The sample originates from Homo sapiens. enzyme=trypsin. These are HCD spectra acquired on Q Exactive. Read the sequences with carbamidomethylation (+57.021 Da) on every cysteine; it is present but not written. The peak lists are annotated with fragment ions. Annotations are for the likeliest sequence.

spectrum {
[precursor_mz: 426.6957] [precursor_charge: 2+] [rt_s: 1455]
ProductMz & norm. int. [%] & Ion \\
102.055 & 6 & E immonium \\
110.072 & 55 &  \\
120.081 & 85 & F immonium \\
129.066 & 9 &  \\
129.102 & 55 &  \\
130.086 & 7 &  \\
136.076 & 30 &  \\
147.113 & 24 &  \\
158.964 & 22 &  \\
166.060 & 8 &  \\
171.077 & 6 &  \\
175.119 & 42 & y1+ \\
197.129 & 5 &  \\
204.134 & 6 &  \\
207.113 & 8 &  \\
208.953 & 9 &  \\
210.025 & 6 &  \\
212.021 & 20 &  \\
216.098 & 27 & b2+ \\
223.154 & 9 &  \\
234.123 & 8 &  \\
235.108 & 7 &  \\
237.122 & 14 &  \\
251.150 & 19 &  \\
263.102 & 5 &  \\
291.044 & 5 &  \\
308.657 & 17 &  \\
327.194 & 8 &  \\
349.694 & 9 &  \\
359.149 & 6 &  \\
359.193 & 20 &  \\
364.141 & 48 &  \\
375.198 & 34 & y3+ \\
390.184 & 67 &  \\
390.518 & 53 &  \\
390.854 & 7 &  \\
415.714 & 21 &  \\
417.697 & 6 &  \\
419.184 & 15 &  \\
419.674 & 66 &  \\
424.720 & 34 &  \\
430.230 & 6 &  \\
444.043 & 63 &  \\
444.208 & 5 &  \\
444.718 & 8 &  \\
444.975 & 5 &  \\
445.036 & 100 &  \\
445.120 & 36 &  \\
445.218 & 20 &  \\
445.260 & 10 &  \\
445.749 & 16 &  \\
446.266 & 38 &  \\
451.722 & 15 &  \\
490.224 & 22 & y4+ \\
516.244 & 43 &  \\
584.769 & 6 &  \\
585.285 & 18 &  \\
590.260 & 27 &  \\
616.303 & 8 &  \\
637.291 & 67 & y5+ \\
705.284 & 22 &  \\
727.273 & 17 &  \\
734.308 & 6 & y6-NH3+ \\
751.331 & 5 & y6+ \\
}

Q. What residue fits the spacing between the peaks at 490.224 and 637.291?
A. Between the peaks lies a gap of 147.067, matching phenylalanine (F), for which the residue mass is 147.068.

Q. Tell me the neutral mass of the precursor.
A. 851.377 Da, where the mass equals 2 times (m/z − 1.00728).

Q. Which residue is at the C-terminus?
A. R, arginine.

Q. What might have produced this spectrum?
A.
1. TNFDAER, 0.99

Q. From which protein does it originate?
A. Annexin A2 (ANXA2, P07355), residues 31 to 37; the same sequence is also encoded elsewhere (other genes: 1).

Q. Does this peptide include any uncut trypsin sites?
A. No.